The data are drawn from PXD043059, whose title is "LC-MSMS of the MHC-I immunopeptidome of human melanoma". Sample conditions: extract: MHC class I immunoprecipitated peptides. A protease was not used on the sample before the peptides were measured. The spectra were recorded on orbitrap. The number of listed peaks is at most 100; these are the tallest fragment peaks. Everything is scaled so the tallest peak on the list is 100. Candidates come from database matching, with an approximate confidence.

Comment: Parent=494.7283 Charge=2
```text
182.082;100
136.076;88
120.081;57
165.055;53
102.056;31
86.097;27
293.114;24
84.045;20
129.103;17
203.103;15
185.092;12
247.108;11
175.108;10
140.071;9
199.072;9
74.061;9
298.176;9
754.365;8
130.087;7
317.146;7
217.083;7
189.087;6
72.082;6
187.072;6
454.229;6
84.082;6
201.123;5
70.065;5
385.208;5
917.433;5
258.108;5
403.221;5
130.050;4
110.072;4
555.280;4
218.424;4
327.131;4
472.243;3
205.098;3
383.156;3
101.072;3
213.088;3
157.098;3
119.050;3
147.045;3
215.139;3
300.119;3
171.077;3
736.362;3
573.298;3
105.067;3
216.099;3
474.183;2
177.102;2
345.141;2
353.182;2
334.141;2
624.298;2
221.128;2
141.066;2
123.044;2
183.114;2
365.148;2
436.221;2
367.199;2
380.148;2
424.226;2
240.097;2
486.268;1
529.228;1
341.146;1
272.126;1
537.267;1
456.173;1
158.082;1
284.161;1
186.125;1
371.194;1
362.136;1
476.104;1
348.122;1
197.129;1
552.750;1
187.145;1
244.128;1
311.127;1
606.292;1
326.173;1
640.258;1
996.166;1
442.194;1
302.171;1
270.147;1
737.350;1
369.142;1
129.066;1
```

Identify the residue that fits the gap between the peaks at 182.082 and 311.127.
Gap: 129.045 | Match: glutamate (E) | Residue mass: 129.043

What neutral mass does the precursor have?
Evaluating 2 × (m/z − 1.00728) gives 987.442 Da.

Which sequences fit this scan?
TTISSTSEY
Estimated confidence: 0.95

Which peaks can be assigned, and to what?
74.061 [a1], 84.045 [immonium E-H2O], 86.097 [immonium L/I], 102.056 [immonium E], 136.076 [immonium Y], 171.077 [internal ST-H2O], 175.108 [a2], 182.082 [y1], 183.114 [internal IS-H2O], 185.092 [b2-H2O], 187.145 [internal TI-CO], 189.087 [internal ST], 197.129 [internal TI-H2O], 199.072 [internal SE-H2O], 201.123 [internal IS], 203.103 [b2], 215.139 [internal TI], 217.083 [internal SE], 284.161 [internal TIS-H2O], 293.114 [y2-H2O], 298.176 [b3-H2O], 302.171 [internal TIS], 311.127 [y2], 380.148 [y3-H2O], 385.208 [b4-H2O], 403.221 [b4], 472.243 [b5-H2O], 573.298 [b6-H2O]

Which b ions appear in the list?
b2 and b4.